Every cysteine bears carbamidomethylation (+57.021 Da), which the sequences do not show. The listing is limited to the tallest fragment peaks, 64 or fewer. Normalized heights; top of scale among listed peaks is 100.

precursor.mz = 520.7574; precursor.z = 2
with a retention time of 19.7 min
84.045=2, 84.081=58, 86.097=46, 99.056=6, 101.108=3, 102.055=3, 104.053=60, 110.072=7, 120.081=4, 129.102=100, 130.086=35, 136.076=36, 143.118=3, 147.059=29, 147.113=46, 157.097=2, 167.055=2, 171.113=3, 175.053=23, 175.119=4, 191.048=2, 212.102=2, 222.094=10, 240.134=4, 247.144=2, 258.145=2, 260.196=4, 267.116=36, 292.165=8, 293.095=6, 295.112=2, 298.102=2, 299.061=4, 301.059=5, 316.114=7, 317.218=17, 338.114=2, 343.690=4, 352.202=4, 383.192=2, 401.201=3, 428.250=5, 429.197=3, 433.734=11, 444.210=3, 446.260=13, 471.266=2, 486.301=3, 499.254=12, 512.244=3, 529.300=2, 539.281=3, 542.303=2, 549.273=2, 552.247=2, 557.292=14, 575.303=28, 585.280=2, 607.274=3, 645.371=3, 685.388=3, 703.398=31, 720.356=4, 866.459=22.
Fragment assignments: 84.045 (imm E-H2O) | 84.081 (imm K-NH3) | 86.097 (imm L/I) | 101.108 (imm K) | 102.055 (imm E) | 104.053 (imm M) | 129.102 (y1-H2O) | 130.086 (y1-NH3) | 136.076 (imm Y) | 143.118 (internal GL-CO) | 147.059 (a1) | 147.113 (y1) | 171.113 (internal GL) | 175.053 (b1) | 240.134 (internal KE-H2O) | 258.145 (internal KE) | 260.196 (y2) | 292.165 (internal YK) | 298.102 (internal EEG-H2O) | 316.114 (internal EEG) | 317.218 (y3) | 338.114 (b2) | 343.690 (y6-NH3++) | 352.202 (y6++) | 428.250 (y4-H2O) | 429.197 (internal EEGL) | 433.734 (y7++) | 444.210 (internal KEEG) | 446.260 (y4) | 512.244 (precursor-NH3++) | 557.292 (y5-H2O) | 575.303 (y5) | 685.388 (y6-H2O) | 703.398 (y6) | 866.459 (y7)
Match: [+43.0058]-MYKEEGLK - secure, 99%
Chemical formula: C45H73N11O15S
Theoretical neutral mass: 1039.5008 Da
Share of listed intensity explained: 82%
Bond coverage: 7 of 7
Source protein: Solute carrier family 25 member 3 (SLC25A3, Q00325)
Protein positions: 207-214
Taxon: Homo sapiens
Neutral mass: 1039.500 Da
Residues the ladder does not order: none

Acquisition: Sample origin: Homo sapiens. Conditions of this sample: material: lung tissue; clinical group: lung squamous cell carcinoma tumor; method: label-free LC-MS/MS, Q Exactive, basic reversed-phase fractionation; fraction: bRPLC fraction 10. Enzyme: trypsin. Fragmentation mode: HCD.